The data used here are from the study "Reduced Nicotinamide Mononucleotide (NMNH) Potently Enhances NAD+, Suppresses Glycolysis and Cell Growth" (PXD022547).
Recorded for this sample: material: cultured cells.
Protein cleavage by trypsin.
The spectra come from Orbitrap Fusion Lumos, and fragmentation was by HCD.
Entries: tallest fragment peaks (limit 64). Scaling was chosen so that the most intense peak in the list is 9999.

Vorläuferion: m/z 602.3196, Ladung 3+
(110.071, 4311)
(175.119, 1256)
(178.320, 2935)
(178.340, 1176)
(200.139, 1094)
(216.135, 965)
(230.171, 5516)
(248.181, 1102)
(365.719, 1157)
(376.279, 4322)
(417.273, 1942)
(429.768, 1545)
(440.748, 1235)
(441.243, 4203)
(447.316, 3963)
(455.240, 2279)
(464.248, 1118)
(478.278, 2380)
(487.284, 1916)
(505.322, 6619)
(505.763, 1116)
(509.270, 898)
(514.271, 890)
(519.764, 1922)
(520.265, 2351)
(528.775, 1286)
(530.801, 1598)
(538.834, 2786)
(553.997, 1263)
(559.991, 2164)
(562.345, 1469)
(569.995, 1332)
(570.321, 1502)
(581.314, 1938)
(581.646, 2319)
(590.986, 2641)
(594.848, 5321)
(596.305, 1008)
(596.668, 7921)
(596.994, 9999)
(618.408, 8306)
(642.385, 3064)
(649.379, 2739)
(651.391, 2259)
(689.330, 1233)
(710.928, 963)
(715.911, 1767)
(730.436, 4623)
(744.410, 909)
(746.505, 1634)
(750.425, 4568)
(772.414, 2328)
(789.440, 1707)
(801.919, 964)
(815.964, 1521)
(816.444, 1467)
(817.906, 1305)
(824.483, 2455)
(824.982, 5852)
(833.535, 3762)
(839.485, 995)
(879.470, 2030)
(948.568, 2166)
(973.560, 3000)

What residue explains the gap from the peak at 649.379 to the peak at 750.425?
The residue matching the gap of 101.046 is threonine (T), residue mass 101.048.

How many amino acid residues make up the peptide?
12 residues long.

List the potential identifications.
QSK[TMT6plex]SEHETSDAK[TMT6plex] [very high]

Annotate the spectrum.
110.071 is immonium H, 230.171 is whole tag, 376.279 is y1, 447.316 is y2, 455.240 is b6-NH3 2+, 519.764 is b7-NH3 2+, 520.265 is b7-NH3 2+ iso1, 562.345 is y3, 642.385 is b4-H2O, 649.379 is y4, 750.425 is y5, 772.414 is b5-NH3, 789.440 is b5, 879.470 is y6

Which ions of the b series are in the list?
b5.

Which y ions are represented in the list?
y1, y2, y3, y4, y5 and y6.

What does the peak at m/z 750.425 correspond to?
The signal at m/z 750.425 corresponds to y5, namely the last 5 residues (TSDAK), charge 1+.